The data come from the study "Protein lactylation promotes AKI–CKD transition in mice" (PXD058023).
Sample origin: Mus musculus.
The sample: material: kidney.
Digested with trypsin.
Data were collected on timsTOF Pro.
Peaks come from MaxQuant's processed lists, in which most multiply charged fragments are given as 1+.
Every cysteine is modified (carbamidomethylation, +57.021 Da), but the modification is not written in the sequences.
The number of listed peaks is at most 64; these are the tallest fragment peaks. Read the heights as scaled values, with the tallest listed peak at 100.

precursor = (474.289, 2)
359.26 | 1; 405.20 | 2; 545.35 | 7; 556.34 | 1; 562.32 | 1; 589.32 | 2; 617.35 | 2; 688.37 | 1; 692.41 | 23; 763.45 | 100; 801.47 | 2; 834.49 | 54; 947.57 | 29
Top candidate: LAAFWLVK (confidence 99%)
PTMs: none
Formula: C49H74N10O9
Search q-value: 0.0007
Measured neutral mass: 946.563 Da
Identified fragments: 359.26: y3, 545.35: y4, 692.41: y5, 763.45: y6, 834.49: y7, 589.32: b5, 801.47: b7, 947.57: precursor, 405.20: internal-AFW